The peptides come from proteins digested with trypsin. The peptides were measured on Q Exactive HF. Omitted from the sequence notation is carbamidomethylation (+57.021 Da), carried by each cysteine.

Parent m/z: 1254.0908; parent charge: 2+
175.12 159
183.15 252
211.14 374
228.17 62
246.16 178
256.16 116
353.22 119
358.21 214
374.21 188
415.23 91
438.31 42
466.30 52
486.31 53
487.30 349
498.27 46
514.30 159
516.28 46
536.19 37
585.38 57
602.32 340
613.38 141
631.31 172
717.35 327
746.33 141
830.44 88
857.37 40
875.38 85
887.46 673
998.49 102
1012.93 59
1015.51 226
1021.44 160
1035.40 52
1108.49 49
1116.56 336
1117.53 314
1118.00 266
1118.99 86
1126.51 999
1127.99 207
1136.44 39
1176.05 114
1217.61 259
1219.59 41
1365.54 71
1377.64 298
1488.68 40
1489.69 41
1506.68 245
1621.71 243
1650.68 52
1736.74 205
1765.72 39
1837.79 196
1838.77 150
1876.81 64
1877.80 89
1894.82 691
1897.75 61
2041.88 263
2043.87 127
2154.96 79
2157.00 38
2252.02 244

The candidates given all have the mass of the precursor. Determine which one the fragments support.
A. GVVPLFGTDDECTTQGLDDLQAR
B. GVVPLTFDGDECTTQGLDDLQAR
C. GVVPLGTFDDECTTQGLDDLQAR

The answer is A. Compare the matched b and y ions: 27 for A, 23 for B and 24 for C.

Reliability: near certain
Interpreted peaks: y1 175.12, y2 246.16, y3 374.21, y4 487.30, y5 602.32, y6 717.35, y7 830.44, y8 887.46, y9 1015.51, y10 1116.56, y11 1217.61, y12 1377.64, y13 1506.68, y14 1621.71, y15 1736.74, y16 1837.79, y17 1894.82, y18 2041.88, y18++ 1021.44, y19 2154.96, y20 2252.02, y20++ 1126.51, y21++ 1176.05, b3 256.16, b4 353.22, b5 466.30, b6 613.38, y9-NH3 998.49, y13-H2O 1488.68, y18-NH3++ 1012.93, y20-NH3++ 1118.00, a3 228.17, a5 438.31, int. PL-CO 183.15, int. PL 211.14, int. PLF 358.21, int. PLFG 415.23, int. PLFGT 516.28, int. PLFGTD 631.31, y13-H2O M+1 1489.69